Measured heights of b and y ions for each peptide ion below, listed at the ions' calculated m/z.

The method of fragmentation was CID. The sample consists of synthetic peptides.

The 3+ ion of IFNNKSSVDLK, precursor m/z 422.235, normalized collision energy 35
147.1128  5 (y1)
237.6497  4 (y4^2)
260.1969  69 (y2)
261.1598  41 (b2)
281.1658  10 (y5^2)
309.1739  40 (b5^2)
324.6818  7 (y6^2)
352.6899  24 (b6^2)
375.2238  27 (y3)
388.7292  7 (y7^2)
396.2060  18 (b7^2)
445.7507  15 (y8^2)
474.2922  45 (y4)
489.2456  3 (b4)
502.7722  61 (y9^2)
503.2536  100 (b9^2)
561.3243  58 (y5)
576.3064  44 (y10^2)
617.3406  8 (b5)
648.3563  33 (y6)
704.3726  3 (b6)
791.4046  3 (b7)

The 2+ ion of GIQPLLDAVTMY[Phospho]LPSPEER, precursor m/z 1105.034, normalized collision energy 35
433.2041  3 (y3)
509.3082  2 (b5)
530.2569  23 (y4)
617.2889  11 (y5)
622.3923  10 (b6)
651.7755  2 (y10^2)
701.3096  21 (y11^2)
714.3417  100 (y6)
737.4192  17 (b7)
794.3417  4 (y13^2)
808.4564  8 (b8)
827.4258  62 (y7)
850.8837  2 (y14^2)
907.5247  54 (b9)
955.9521  61 (y16^2)
1008.5724  23 (b10)
1019.9814  25 (y17^2)
1070.4554  73 (y8)
1076.5234  37 (y18^2)
1139.6129  17 (b11)
1201.4958  33 (y9)
1302.5436  74 (y10)
1382.6426  33 (b12)
1401.6119  23 (y11)
1472.6492  11 (y12)
1495.7267  42 (b13)
1587.6760  18 (y13)
1592.7794  11 (b14)
1679.8114  9 (b15)
1700.7601  4 (y14)
1776.8641  1 (b16)
1813.8442  1 (y15)
1905.9067  1 (b17)
1910.8970  3 (y16)

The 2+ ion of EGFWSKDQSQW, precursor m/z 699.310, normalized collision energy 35
205.0972  19 (y1)
333.1557  14 (y2)
334.1397  22 (b3)
368.1767  6 (b6^2)
396.1878  11 (y6^2)
420.1878  17 (y3)
425.6901  6 (b7^2)
489.7194  6 (b8^2)
520.2191  22 (b4)
532.7434  25 (y8^2)
533.2354  14 (b9^2)
548.2463  14 (y4)
597.2647  97 (b10^2)
606.2776  28 (y9^2)
607.2511  25 (b5)
634.7884  8 (y10^2)
663.2733  100 (y5)
735.3461  11 (b6)
791.3682  31 (y6)
850.3730  11 (b7)
878.4003  58 (y7)
978.4316  28 (b8)
1064.4796  31 (y8)
1065.4636  31 (b9)
1193.5222  31 (b10)

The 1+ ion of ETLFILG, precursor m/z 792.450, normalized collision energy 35
344.1816  4 (b3)
449.2758  3 (y4)
491.2500  14 (b4)
562.3599  2 (y5)
604.3341  64 (b5)
717.4182  100 (b6)

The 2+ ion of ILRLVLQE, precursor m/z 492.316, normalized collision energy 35
148.0604  16 (y1)
227.1754  6 (b2)
276.1190  30 (y2)
298.2181  2 (b5^2)
354.7602  5 (b6^2)
379.2320  3 (y6^2)
383.2765  16 (b3)
389.2031  46 (y3)
418.7895  100 (b7^2)
435.7740  6 (y7^2)
595.4290  74 (b5)
601.3555  8 (y5)
708.5131  72 (b6)
757.4567  22 (y6)
836.5717  60 (b7)
870.5407  2 (y7)

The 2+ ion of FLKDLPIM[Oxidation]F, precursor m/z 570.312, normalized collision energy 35
166.0863  3 (y1)
261.1598  6 (b2)
313.1216  33 (y2)
357.7129  9 (b6^2)
389.2547  3 (b3)
414.2549  3 (b7^2)
426.2057  7 (y3)
440.2359  1 (y7^2)
487.7726  100 (b8^2)
496.7779  7 (y8^2)
504.2816  6 (b4)
523.2585  86 (y4)
617.3657  78 (b5)
636.3425  5 (y5)
714.4185  4 (b6)
751.3695  3 (y6)
827.5026  33 (b7)
879.4645  26 (y7)
974.5380  15 (b8)
992.5485  2 (y8)

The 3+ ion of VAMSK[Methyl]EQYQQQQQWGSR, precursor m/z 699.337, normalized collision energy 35
253.1295  1 (y4^2)
262.1510  5 (y2)
302.1533  3 (b3)
317.1588  1 (y5^2)
319.1725  33 (y3)
381.1881  4 (y6^2)
389.1853  2 (b4)
394.7022  2 (b7^2)
445.2174  6 (y7^2)
476.2339  5 (b8^2)
505.2518  66 (y4)
509.2467  15 (y8^2)
531.2960  10 (b5)
540.2631  25 (b9^2)
573.2759  12 (y9^2)
604.2924  35 (b10^2)
633.3104  37 (y5)
654.8076  19 (y10^2)
660.3385  12 (b6)
668.3217  43 (b11^2)
732.3510  46 (b12^2)
761.3689  36 (y6)
783.3582  5 (y12^2)
788.3971  27 (b7)
796.3803  82 (b13^2)
854.4135  4 (y13^2)
889.4275  100 (y7)
897.9295  16 (y14^2)
917.9307  17 (b15^2)
951.4604  23 (b8)
961.4467  15 (b16^2)
963.4498  62 (y15^2)
998.9683  7 (y16^2)
1017.4861  30 (y8)
1079.5190  17 (b9)
1145.5447  4 (y9)
1207.5776  10 (b10)
1335.6361  4 (b11)
1463.6947  1 (b12)

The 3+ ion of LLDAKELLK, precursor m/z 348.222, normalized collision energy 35
147.1128  4 (y1)
227.1754  16 (b2)
260.1969  1 (y2)
271.1708  2 (b5^2)
315.7129  2 (y5^2)
342.2024  27 (b3)
351.2314  1 (y6^2)
373.2809  2 (y3)
408.7449  100 (y7^2)
413.2395  2 (b4)
465.2870  79 (y8^2)
502.3235  7 (y4)

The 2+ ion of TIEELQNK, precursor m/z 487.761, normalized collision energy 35
215.1390  22 (b2)
261.1557  4 (y2)
344.1816  4 (b3)
380.6954  2 (y6^2)
389.2143  5 (y3)
437.2375  2 (y7^2)
473.2242  3 (b4)
502.2984  5 (y4)
586.3083  4 (b5)
631.3409  11 (y5)
714.3668  4 (b6)
760.3835  100 (y6)
828.4098  1 (b7)

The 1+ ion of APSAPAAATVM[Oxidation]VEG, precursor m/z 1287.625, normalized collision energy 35
424.2191  4 (b5)
451.1857  5 (y4)
495.2562  8 (b6)
550.2542  1 (y5)
566.2933  23 (b7)
637.3304  18 (b8)
651.3018  12 (y6)
722.3389  7 (y7)
738.3781  14 (b9)
793.3760  12 (y8)
837.4465  53 (b10)
864.4131  1 (y9)
961.4659  99 (y10)
984.4819  40 (b11)
1032.5031  31 (y11)
1083.5503  99 (b12)
1119.5350  15 (y12)
1212.5929  100 (b13)
1216.5878  11 (y13)

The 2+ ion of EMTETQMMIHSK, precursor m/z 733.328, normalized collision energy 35
234.1448  15 (y2)
261.0904  6 (b2)
362.1380  5 (b3)
371.2037  55 (y3)
373.6880  3 (y6^2)
437.7173  2 (y7^2)
484.2878  46 (y4)
488.2411  10 (y8^2)
491.1806  5 (b4)
552.7625  9 (y9^2)
592.2283  7 (b5)
603.2863  100 (y10^2)
615.3283  62 (y5)
616.7590  13 (b10^2)
660.2751  7 (b11^2)
668.8065  39 (y11^2)
720.2869  7 (b6)
746.3688  52 (y6)
851.3274  13 (b7)
874.4274  56 (y7)
975.4750  81 (y8)
982.3679  15 (b8)
1095.4519  16 (b9)
1104.5176  24 (y9)
1205.5653  39 (y10)
1232.5109  35 (b10)
1319.5428  12 (b11)

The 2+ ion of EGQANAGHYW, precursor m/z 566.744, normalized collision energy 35
187.0713  4 (b2)
205.0972  34 (y1)
315.1299  9 (b3)
368.1605  77 (y2)
374.1641  4 (y6^2)
386.1670  11 (b4)
464.6990  43 (b9^2)
473.7119  57 (y8^2)
500.2100  17 (b5)
502.2227  11 (y9^2)
505.2194  26 (y3)
633.2780  100 (y5)
747.3209  68 (y6)
765.3275  6 (b8)
818.3580  45 (y7)
928.3907  25 (b9)
946.4166  6 (y8)
1003.4380  2 (y9)